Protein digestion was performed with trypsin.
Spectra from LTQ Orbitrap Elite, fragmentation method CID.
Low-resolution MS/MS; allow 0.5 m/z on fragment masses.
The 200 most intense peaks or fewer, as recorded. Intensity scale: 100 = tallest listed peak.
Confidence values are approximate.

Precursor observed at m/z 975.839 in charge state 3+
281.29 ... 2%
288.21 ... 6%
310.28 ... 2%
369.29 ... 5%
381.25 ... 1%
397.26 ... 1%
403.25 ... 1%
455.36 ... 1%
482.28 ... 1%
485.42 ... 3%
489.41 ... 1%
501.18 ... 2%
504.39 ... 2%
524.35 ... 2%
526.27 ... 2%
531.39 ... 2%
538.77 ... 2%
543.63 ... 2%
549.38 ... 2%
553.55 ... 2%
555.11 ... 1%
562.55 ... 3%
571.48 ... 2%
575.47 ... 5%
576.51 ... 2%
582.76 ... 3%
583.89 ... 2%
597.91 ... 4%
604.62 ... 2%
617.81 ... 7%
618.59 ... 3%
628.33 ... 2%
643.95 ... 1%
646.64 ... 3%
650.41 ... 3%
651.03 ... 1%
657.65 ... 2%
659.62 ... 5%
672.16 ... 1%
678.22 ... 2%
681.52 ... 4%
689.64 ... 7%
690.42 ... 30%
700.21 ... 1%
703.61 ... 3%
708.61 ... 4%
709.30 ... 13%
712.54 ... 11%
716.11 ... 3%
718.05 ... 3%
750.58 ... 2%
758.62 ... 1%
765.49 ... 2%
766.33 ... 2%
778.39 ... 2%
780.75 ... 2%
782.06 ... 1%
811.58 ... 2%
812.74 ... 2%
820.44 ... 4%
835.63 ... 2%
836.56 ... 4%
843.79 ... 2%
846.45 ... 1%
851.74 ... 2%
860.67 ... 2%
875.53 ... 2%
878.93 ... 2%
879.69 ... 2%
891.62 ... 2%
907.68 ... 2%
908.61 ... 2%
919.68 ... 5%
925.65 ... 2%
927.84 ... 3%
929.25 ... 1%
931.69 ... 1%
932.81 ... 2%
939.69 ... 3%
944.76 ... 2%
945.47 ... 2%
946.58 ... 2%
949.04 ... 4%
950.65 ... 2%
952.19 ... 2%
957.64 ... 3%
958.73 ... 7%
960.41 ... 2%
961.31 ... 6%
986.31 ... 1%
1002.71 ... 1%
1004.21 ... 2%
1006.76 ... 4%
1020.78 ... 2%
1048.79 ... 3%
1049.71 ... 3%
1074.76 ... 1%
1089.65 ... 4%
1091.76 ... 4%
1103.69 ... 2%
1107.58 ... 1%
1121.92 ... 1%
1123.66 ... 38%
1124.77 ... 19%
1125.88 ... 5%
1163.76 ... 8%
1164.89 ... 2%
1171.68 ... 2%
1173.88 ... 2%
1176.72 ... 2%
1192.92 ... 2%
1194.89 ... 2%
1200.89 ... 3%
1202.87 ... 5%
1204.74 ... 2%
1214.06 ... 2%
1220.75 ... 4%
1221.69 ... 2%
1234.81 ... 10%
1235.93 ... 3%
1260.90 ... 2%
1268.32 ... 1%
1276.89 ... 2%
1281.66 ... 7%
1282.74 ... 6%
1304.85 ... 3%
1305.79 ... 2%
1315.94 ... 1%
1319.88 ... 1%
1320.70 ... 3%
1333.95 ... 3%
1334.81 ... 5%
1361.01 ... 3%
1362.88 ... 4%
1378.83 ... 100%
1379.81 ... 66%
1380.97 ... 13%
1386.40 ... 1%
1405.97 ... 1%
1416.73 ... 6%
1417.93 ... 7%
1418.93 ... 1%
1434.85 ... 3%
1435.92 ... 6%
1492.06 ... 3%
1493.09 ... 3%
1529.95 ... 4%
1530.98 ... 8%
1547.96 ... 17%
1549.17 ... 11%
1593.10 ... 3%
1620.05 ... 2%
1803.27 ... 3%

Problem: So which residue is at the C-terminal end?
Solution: Arginine [R].

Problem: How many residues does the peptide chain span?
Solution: The peptide has 27 residues.

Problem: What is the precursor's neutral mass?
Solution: 2924.495 Da. Working: subtract the proton mass 1.00728 from the m/z, then multiply by 3.

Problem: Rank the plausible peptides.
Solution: ITISKNDFEDAVTIPSAPTNVHASEIR, probability 0.99

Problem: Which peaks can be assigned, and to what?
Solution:
504.39 → y4
575.47 → y5
576.51 → y5 iso1
709.30 → b13-H2O^2
712.54 → y6
718.05 → b13^2
919.68 → b8
939.69 → y18^2
1048.79 → b9
1123.66 → y10
1124.77 → y10 iso1
1163.76 → b10
1164.89 → b10 iso1
1234.81 → b11
1235.93 → b11 iso1
1281.66 → y12
1282.74 → y12 iso1
1333.95 → b12
1378.83 → y13
1379.81 → y13 iso1
1434.85 → b13
1492.06 → y14
1493.09 → y14 iso1
1529.95 → b14-H2O
1547.96 → b14
1593.10 → y15

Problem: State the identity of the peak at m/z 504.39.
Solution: m/z: 504.39 | Ion: y4 | Description: the last 4 residues (SEIR), charge 1+